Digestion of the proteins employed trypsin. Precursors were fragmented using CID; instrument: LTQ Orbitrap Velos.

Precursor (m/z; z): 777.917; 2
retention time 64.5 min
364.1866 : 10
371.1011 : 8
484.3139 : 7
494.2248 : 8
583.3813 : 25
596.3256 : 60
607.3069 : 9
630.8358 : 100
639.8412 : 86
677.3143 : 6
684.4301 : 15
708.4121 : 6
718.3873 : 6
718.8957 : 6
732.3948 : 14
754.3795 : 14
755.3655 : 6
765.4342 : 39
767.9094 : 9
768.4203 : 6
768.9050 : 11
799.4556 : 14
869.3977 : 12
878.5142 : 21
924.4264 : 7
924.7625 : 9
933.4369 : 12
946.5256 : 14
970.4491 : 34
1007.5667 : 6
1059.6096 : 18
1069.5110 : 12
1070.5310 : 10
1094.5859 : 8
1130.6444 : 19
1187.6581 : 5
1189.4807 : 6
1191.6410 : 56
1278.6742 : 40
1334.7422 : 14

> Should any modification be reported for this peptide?
Yes. Reportable: deamidation on Q6.

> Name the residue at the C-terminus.
Lysine, symbol K.

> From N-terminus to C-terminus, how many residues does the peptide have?
Residue count: 14.

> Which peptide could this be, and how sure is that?
LYSPSQ(deam)IGAFVLMK
How sure: 99%

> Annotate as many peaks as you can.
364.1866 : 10 b3
371.1011 : 8 ?
484.3139 : 7 ?
494.2248 : 8 ?
583.3813 : 25 ?
596.3256 : 60 y11^2+
607.3069 : 9 ?
630.8358 : 100 y12-H2O^2+
639.8412 : 86 y12^2+
677.3143 : 6 b6
684.4301 : 15 ?
708.4121 : 6 y6
718.3873 : 6 ?
718.8957 : 6 ?
732.3948 : 14 ?
754.3795 : 14 ?
755.3655 : 6 ?
765.4342 : 39 y7
767.9094 : 9 ?
768.4203 : 6 ?
768.9050 : 11 precursor-H2O^2+
799.4556 : 14 ?
869.3977 : 12 ?
878.5142 : 21 y8
924.4264 : 7 ?
924.7625 : 9 ?
933.4369 : 12 ?
946.5256 : 14 ?
970.4491 : 34 ?
1007.5667 : 6 y9
1059.6096 : 18 ?
1069.5110 : 12 ?
1070.5310 : 10 ?
1094.5859 : 8 y10
1130.6444 : 19 ?
1187.6581 : 5 ?
1189.4807 : 6 ?
1191.6410 : 56 y11
1278.6742 : 40 y12
1334.7422 : 14 ?

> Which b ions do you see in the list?
b3 and b6.

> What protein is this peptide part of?
Stress-70 protein, mitochondrial (HSPA9, P38646), residues 160 to 173.

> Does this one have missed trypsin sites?
No.

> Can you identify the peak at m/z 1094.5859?
The peak at m/z 1094.5859 is y10: the last 10 residues (SQIGAFVLMK), charge 1+.